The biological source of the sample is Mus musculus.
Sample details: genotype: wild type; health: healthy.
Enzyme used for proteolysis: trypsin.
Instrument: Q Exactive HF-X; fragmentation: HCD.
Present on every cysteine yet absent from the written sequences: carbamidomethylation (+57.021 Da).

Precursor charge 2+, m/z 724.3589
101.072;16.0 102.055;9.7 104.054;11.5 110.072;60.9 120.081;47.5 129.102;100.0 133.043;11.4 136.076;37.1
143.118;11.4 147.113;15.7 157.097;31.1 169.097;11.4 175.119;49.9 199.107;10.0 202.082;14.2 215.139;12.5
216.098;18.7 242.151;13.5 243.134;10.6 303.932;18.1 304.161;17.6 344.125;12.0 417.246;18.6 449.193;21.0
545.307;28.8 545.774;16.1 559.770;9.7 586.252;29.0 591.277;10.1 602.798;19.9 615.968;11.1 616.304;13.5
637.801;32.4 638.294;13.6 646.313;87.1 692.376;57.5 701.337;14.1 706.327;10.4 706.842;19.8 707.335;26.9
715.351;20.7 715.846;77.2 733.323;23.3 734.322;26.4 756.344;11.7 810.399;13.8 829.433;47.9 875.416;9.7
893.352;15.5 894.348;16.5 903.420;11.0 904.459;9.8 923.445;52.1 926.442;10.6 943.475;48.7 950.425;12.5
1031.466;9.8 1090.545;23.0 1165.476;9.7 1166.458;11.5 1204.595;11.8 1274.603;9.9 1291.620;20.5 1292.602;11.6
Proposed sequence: GVSNFNHFQIER
Match probability: 0.99
Modified residues: none
Elemental formula: C64H94N20O19
Calculated mass: 1446.7004 Da
Precursor mass error: +2.0 ppm
Bonds covered: 10 of 11
Observed mass: 1446.703 Da
Order not shown by the fragments: G1-V2
Fragment ions: y1+ = 175.119 | y2+ = 304.161 | y3+ = 417.246 | y4+ = 545.307 | y5+ = 692.376 | y6+ = 829.433 | y7+ = 943.475 | y8+ = 1090.545 | y8++ = 545.774 | y9+ = 1204.595 | y9++ = 602.798 | y10+ = 1291.620 | y10++ = 646.313 | b2+ = 157.097 | b7+ = 756.344 | b8+ = 903.420 | b9+ = 1031.466 | y7-NH3+ = 926.442 | y10-NH3+ = 1274.603 | y10-NH3++ = 637.801 | a2+ = 129.102 | a8+ = 875.416 | precursor-H2O++ = 715.351 | precursor-NH3++ = 715.846 | int. SN = 202.082 | int. IE-CO = 215.139 | int. QI = 242.151 | int. IE = 243.134 | immonium Q = 101.072 | immonium E = 102.055 | immonium H = 110.072 | immonium F = 120.081